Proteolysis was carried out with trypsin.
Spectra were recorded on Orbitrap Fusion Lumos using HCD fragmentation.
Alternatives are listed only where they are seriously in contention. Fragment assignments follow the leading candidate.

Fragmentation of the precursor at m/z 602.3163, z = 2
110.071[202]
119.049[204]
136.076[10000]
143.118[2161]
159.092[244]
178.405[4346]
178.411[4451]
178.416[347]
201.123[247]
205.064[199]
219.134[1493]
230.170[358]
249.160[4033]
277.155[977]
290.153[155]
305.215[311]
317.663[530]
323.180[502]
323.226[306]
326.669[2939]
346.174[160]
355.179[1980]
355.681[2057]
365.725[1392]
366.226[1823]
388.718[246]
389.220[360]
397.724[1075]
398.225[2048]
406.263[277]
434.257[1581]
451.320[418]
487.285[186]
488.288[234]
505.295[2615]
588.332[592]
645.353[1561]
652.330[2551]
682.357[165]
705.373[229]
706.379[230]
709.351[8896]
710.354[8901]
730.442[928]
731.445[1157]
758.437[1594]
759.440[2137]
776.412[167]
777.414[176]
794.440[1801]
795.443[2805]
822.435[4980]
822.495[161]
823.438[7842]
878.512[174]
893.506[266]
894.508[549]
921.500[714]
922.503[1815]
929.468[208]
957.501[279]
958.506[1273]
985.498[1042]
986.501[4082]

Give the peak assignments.
- 219.13: y2
- 434.26: b1
- 505.30: b2
- 652.33: b3
- 709.35: b4
- 822.44: b5
- 985.50: b6
- 201.12: y2-H2O
- 706.38: y7-CH4SO
- 487.29: b2-H2O
- 588.33: b3-CH4SO
- 645.35: b4-CH4SO
- 758.44: b5-CH4SO
- 921.50: b6-CH4SO
- 406.26: a1
- 794.44: a5
- 957.50: a6
- 136.08: immonium Y
- 305.22: whole tag

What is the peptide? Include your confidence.
(tmtpro)-EAM(ox)GIYIS
Estimated confidence: 0.99

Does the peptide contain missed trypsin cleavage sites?
None present.

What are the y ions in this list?
y2.